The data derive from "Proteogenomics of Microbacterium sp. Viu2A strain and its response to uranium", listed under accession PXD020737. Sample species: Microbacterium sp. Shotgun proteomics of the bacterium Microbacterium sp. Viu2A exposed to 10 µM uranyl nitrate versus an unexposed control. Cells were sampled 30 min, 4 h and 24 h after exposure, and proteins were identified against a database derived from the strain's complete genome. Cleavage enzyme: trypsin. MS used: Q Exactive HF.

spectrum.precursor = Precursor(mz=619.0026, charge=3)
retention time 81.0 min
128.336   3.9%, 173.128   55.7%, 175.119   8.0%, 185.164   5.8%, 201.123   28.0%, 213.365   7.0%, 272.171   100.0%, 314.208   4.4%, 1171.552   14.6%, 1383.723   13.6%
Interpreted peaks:
y1: 175.12
y2: 272.17
b2: 201.12
b3: 314.21
a2: 173.13
Best match: TVLVGDVDVTEAIRDPR
How sure: fairly confident
Next best: none found
Calculated mass: 1853.9847 Da
Precursor error: +0.7 ppm
Matched intensity: 81%
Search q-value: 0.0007
Observed mass: 1853.986 Da